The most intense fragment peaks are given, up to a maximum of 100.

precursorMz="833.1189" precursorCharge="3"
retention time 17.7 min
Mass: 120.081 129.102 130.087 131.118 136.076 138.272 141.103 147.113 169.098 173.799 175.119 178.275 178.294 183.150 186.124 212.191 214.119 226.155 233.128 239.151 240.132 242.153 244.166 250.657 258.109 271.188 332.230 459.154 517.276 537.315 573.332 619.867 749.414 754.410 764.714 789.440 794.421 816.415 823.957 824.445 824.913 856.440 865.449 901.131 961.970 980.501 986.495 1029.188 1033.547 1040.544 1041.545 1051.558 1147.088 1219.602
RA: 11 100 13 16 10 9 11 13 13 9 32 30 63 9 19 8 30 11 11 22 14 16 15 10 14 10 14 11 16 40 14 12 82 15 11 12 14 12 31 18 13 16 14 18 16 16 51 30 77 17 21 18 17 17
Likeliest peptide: VNLSPVTPAKDASLAPAAQEPPAPR - fairly confident
Precursor error: +0.5 ppm | Bond coverage: 6 of 24 | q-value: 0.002 | Protein match: Capping protein-inhibiting regulator of actin dynamics (Cracd, Q5PR69) | Residues: 633-657 | Precursor neutral mass: 2496.335 Da | Residues the ladder does not order: V1-N2, L3-A15, P16-A17, Q19-E20, P21-P24
Peak assignments:
y1 +R 175.119
y5 537.315
y7 +QE 794.421
y8 +A 865.449
y10 +PA 1033.547
y10++ 517.276
b2 +VN 214.119
a2 186.124
int. APA 240.132

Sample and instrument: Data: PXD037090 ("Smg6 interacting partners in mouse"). The sample was sourced from Mus musculus. Experimental condition: material: chromatoid body from testis; genotype: control (Smg6 floxed, Ngn3-Cre negative); extract: DDX4 immunoprecipitation (chromatoid body isolation). Proteolysis: trypsin. The spectra come from LTQ Orbitrap Elite, and fragmentation was by HCD.